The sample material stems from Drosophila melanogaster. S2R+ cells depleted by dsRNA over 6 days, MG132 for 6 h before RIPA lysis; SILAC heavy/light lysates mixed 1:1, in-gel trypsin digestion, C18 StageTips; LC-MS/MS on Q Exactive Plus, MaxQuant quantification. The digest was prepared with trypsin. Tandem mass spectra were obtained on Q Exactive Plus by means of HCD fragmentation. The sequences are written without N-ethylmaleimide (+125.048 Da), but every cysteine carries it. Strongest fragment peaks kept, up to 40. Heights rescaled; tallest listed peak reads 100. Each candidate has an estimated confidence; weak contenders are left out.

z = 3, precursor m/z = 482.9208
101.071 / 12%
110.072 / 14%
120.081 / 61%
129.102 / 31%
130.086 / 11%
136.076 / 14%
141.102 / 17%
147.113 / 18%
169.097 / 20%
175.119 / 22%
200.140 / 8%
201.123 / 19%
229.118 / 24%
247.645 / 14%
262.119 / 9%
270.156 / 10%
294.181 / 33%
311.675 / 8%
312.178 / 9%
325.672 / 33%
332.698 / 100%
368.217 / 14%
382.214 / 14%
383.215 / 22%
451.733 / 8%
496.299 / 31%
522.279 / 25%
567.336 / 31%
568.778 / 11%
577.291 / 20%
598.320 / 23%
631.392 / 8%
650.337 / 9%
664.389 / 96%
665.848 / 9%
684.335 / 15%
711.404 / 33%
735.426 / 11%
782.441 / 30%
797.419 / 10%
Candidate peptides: {"DRLHQLFQDFK": "99%"}
Calculated mass: 1445.7415 Da | Error: -0.7 ppm | Bond coverage: 5 of 10 | Organism: Drosophila melanogaster | Residues whose order the peaks leave open: D1-H4, F7-D9
Fragment annotation: [(147.11, "y1"), (294.18, "y2"), (684.34, "y5"), (797.42, "y6"), (522.28, "b4"), (650.34, "b5"), (325.67, "b5^2"), (382.21, "b6^2"), (577.29, "b9^2"), (129.10, "y1-18"), (130.09, "y1-17"), (568.78, "b9-17^2"), (101.07, "immonium Q"), (110.07, "immonium H"), (120.08, "immonium F")]